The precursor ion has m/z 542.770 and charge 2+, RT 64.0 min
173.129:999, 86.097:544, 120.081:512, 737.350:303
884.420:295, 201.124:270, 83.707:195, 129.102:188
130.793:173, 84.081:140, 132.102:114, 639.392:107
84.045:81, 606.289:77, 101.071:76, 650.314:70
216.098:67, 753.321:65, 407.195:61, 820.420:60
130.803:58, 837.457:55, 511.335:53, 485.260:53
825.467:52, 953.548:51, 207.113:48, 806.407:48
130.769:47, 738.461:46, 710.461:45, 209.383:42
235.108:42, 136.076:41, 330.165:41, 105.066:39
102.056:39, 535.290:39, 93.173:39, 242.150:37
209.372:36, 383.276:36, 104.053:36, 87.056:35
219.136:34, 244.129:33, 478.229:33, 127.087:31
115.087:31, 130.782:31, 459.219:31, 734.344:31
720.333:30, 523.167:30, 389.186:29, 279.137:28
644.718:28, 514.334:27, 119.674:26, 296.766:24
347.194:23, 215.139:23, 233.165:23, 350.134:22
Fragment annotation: 132.102 (y1 +I), 279.137 (y2 +M[Oxidation]), 407.195 (y3 +Q), 535.290 (y4 +K), 650.314 (y5 +D), 737.350 (y6 +S), 884.420 (y7 +F), 201.124 (b2 +SL), 806.407 (b7), 215.139 (y2-CH4SO), 389.186 (y3-H2O), 720.333 (y6-NH3), 820.420 (y7-CH4SO), 173.129 (a2), 207.113 (int(FS-CO)), 235.108 (int(FS)), 244.129 (int(DK)), 350.134 (int(FSD)), 459.219 (int(SDKQ)), 478.229 (int(FSDK)), 84.045 (imm Q-NH3), 84.081 (imm K-NH3), 86.097 (imm L/I), 101.071 (imm Q), 104.053 (imm M), 120.081 (imm F)
Peptide: SLFSDKQM[Oxidation]I - 99%
PTMs: oxidation on M8; Elemental formula: C47H77N11O16S; Explained intensity: 66%; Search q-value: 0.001; Source protein: DNA replication licensing factor MCM4 (MCM4, P33991); Measured neutral mass: 1083.525 Da; Residues the ladder does not order: S1-L2

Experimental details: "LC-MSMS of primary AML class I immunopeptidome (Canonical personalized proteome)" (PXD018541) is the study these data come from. Species: Homo sapiens. Experimental condition: material: leukemic blasts; clinical group: acute myeloid leukemia; extract: MHC class I peptides. No protease step here; the peptides were measured undigested. These spectra were measured on Q Exactive HF.